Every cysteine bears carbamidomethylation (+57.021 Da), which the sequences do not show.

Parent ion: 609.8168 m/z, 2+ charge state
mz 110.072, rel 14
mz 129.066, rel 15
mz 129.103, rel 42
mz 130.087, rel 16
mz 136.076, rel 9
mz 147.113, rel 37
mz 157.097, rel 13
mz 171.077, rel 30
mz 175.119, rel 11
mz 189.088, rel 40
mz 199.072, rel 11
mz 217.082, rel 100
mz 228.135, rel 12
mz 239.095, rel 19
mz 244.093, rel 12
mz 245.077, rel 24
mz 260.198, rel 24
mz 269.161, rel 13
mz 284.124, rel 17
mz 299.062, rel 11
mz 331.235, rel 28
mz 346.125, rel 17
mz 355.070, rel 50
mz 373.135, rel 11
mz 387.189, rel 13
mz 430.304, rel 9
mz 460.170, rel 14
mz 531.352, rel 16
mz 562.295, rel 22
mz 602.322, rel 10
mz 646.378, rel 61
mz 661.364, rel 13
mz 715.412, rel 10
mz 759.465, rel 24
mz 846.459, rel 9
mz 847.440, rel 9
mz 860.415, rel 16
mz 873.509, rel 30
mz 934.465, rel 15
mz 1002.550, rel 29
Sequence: TDENIDTVALK
Posterior probability: 0.99
Mods: none | Molecular formula: C51H87N13O21 | Backbone bonds with an ion: 9 of 10 | From protein: Cytoplasmic dynein 1 heavy chain 1 (DYNC1H1, Q14204) | Species: Homo sapiens
Fragment matches:
ion	m/z
b2+	217.082
y6+	646.378
y1-H2O+	129.103
a2+	189.088
y1+	147.113
y8+	873.509
y9+	1002.550
y3+	331.235
y2+	260.198
y7+	759.465
DE internal	245.077
b3+	346.125
y5+	531.352
y1-NH3+	130.087
b4+	460.170
DTVA internal	387.189
NI internal	228.135
EN internal	244.093
b2-H2O+	199.072
y4+	430.304

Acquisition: Species: Homo sapiens. Recorded for this sample: strain: HEK293T; material: cells; method: Q Exactive, data-dependent MS/MS. Fragmentation = HCD.